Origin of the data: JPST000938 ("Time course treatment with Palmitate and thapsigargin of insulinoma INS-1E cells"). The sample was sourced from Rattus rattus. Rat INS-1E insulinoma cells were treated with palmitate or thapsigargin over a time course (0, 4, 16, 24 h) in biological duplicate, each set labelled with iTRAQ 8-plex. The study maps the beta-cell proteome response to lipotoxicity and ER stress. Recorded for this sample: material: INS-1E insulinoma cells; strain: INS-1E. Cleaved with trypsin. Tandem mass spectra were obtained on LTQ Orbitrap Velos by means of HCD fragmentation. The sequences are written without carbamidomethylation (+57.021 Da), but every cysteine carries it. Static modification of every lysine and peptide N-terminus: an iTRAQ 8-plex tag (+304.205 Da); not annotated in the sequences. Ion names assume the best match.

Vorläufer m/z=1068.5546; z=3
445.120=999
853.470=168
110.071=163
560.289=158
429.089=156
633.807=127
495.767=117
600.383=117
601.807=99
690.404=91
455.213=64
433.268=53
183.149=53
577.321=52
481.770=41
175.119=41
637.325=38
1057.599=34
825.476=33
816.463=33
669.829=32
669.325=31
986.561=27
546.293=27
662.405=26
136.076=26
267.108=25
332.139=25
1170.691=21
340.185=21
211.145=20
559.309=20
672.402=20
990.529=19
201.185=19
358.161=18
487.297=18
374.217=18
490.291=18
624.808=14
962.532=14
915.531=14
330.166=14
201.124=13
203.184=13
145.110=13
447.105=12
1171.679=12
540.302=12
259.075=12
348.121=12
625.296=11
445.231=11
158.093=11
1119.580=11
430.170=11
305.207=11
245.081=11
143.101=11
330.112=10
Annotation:
110.071 imm H
136.076 imm Y
158.093 y(1)-NH3
175.119 y(1)
183.149 int. PL-CO
201.124 int. SL
211.145 int. PL
245.081 int. ED
267.108 int. HE
305.207 intact tag
330.112 int. EM(+15.99)A-H2O
330.166 int. TDI
340.185 int. IEP
348.121 int. EM(+15.99)A
358.161 int. LED
374.217 y(3)
430.170 int. YHE
433.268 b(1)
455.213 int. PLED
487.297 y(4)
490.291 b(2)
495.767 b(6)^2
559.309 b(3)-H2O
560.289 b(7)^2
577.321 b(3)
600.383 y(5)
624.808 b(8)-H2O^2
625.296 b(8)-NH3^2
633.807 b(8)^2
662.405 a(4)
669.325 b(9)^2
669.829 b(9)^2 13C
672.402 b(4)-H2O
690.404 b(4)
816.463 y(7)
825.476 a(5)
853.470 b(5)
915.531 y(8)
962.532 a(6)
986.561 y(9)
990.529 b(6)
1057.599 y(10)
1119.580 b(7)
1170.691 y(11)
1171.679 y(11) 13C
Candidate peptides:
1. QGSLYHEM(+15.99)AIEPLEDIAAVTDILAQR - almost certain
PTMs: oxidation on M8; Molecular formula: C133[13C]7H227N36[15N]O46S; Monoisotopic mass: 3202.6487 Da; Intensity explained: 55%; Protein match: Rhotekin (Rtkn, Q6V7V2); Precursor neutral mass: 3202.642 Da; Order taken from the database: I10-D15, T20-D21, A24-Q25